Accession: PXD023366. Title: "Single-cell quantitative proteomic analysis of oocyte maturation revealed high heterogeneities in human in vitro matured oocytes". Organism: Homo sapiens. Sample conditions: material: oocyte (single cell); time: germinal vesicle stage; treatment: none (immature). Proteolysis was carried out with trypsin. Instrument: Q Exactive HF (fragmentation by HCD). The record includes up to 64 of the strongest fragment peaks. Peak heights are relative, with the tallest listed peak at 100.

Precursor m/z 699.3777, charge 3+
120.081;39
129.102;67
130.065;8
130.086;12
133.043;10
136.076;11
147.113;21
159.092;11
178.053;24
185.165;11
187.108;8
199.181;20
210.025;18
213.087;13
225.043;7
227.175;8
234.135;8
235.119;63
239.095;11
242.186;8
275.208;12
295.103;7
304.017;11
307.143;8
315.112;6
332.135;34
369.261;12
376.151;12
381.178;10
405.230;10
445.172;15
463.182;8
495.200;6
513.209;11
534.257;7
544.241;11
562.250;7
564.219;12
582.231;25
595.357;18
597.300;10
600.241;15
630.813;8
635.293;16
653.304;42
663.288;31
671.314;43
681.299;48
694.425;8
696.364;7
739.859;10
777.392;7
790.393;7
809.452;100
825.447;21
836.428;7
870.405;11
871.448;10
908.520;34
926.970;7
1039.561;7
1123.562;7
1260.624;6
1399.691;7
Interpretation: ILQATGLPQHLSHFVFC[+57.0215]K - fairly high, 90%
Modifications: carbamidomethylation on C17
Protein: Kinesin-like protein KIF13B (KIF13B, Q9NQT8)
Taxon: Homo sapiens
Stretches of unproven order: A4-L7, P8-F16
Peak identities: 147.113 y1; 307.143 y2; 1399.691 y11; 871.448 y15(2+); 227.175 b2; 129.102 y1-H2O; 130.086 y1-NH3; 926.970 y16-NH3(2+); 199.181 a2; 120.081 immonium F; 133.043 immonium C(cam)
Further peaks fit a co-eluting peptide: LVRPEVDVM[+15.9949]C[+57.0215]TAFHDNEETFLKK, 4+, precursor 699.34. Ions: 275.208 y2; 369.261 b3; 595.357 b5; 694.425 b6; 809.452 b7; 908.520 b8; 1123.562 y9; 1260.624 y10